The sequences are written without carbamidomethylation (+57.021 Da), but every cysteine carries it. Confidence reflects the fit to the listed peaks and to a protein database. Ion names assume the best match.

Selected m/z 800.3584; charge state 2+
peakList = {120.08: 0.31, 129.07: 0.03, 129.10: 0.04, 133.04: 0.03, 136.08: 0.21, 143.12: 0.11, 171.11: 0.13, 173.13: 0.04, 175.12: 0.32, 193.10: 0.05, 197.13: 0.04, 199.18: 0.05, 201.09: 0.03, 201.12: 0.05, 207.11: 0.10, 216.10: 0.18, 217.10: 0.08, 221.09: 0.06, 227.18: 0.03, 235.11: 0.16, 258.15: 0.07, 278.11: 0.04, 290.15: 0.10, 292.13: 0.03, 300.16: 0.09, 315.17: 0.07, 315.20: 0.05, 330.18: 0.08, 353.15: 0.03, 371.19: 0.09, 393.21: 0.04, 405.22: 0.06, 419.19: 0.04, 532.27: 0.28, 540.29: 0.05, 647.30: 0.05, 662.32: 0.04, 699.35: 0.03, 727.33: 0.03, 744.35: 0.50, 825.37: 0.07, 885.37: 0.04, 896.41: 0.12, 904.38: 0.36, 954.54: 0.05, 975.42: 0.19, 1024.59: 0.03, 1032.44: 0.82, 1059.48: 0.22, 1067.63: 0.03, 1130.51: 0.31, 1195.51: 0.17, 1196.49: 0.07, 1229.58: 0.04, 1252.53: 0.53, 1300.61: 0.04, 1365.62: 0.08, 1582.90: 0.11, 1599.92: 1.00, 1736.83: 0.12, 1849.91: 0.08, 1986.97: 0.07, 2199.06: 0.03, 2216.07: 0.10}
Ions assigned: immonium F at 120.08, int. GA at 129.07, immonium C(cam) at 133.04, immonium Y at 136.08, int. LG-CO at 143.12, int. LG at 171.11, int. SL-CO at 173.13, y1 at 175.12, int. GY-CO at 193.10, int. SL at 201.12, a2 at 207.11, b2-H2O at 217.10, int. GY at 221.09, b2 at 235.11, int. SLG at 258.15, int. GYG at 278.11, y2 at 290.15, int. YGA at 292.13, b3-H2O at 330.18, b4 at 405.22, y3 at 419.19, y4 at 532.27, y5 at 647.30, y6-NH3 at 727.33, y6 at 744.35, y7 at 904.38, y8 at 975.42, y9 at 1032.44, y10 at 1195.51, y11 at 1252.53, y12 at 1365.62
Ranked matches:
* FSLGYGACPDLEDR	secure
Mods: only the fixed ones
Matched intensity: 60%
Bonds covered: 12 of 13

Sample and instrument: The biological source of the sample is Streptomyces rimosus subsp. rimosus. Sample conditions: material: cells. Digestion: trypsin. Which instrument? Q Exactive HF. Processing: isotope clusters collapsed and converted to charge 1; other peaks left as measured.